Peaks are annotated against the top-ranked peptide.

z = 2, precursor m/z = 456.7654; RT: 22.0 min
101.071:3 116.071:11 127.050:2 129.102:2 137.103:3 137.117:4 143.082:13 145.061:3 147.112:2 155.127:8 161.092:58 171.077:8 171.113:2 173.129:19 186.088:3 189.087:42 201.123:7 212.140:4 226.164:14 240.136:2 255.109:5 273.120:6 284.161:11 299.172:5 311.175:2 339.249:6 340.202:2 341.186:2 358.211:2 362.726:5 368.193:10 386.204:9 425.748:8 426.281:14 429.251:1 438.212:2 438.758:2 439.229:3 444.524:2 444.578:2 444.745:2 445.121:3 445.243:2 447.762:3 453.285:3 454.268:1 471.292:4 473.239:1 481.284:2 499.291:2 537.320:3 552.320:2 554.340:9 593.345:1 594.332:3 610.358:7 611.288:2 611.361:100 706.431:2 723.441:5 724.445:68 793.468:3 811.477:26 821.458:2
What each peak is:
y6+ 611.361
y7+ 724.445
a2+ 161.092
b2+ 189.087
y8+ 811.477
int(SL-CO) 173.129
y4+ 426.281
y2+ 226.164
b3-H2O+ 284.161
y5+ 554.340
int(SLGQ) 386.204
b2-H2O+ 171.077
y1+ 155.127
int(SL) 201.123
y3+ 339.249
int(GQS) 273.120
y7++ 362.726
int(GQS-H2O) 255.109
int(LGQ) 299.172
y1-H2O+ 137.117
y8-H2O+ 793.468
prec-H2O++ 447.762
y6-NH3+ 594.332
int(GQ) 186.088
Q immonium 101.071
int(LG) 171.113
y7-H2O+ 706.431
b4-H2O+ 341.186
y6-H2O+ 593.345
Candidate: TSLGQSIAK(+8) (confidence 0.99)
Modifications: a heavy SILAC label on K9
Molecular formula: C32[13C]6H69N9[15N]2O14
Precursor mass error: -0.5 ppm
Bonds covered: 8 of 8
Organism: Escherichia coli
Stretches of unproven order: none

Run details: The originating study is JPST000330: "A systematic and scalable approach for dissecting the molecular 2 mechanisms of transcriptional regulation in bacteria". Biological source: Escherichia coli. The proteins were cleaved with trypsin. Acquisition details: instrument LTQ Orbitrap Elite, fragmentation HCD.